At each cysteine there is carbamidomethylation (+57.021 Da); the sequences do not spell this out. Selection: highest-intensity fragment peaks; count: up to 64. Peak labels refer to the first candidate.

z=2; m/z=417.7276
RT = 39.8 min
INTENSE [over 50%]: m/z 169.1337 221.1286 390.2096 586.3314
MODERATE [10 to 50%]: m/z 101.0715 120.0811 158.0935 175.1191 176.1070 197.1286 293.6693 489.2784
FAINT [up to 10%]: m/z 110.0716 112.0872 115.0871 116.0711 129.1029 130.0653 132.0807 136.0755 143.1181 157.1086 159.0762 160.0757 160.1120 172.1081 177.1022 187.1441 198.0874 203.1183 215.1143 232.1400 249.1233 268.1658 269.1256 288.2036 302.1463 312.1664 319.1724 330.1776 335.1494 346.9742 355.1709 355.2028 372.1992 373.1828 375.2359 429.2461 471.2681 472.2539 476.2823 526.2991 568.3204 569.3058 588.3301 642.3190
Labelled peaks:
immonium R-NH3 112.0872
immonium F 120.0811
y1-H2O+ 157.1086
y1-NH3+ 158.0935
AS internal 159.0762
PV-CO internal 169.1337
y1+ 175.1191
PV internal 197.1286
y2-NH3+ 215.1143
a2+ 221.1286
y2+ 232.1400
b2+ 249.1233
PVA internal 268.1658
y6++ 293.6693
y3-NH3+ 302.1463
y3+ 319.1724
y4-H2O+ 372.1992
y4-NH3+ 373.1828
y4+ 390.2096
y5-H2O+ 471.2681
y5-NH3+ 472.2539
y5+ 489.2784
y6-H2O+ 568.3204
y6-NH3+ 569.3058
y6+ 586.3314
b7-H2O+ 642.3190
Candidate: TFPVASGR
Match confidence: 99%
Mods: none
Backbone bonds with an ion: 6 of 7
Specificity: one end was not made by the enzyme

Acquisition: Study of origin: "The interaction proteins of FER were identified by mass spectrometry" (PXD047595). The sample was obtained from Arabidopsis thaliana. Sample conditions: genotype: FER-GFP transgenic; treatment: FER-GFP pull-down. Digestion protease: trypsin. The fragmentation method was HCD, and the measurements were made on Q Exactive Plus.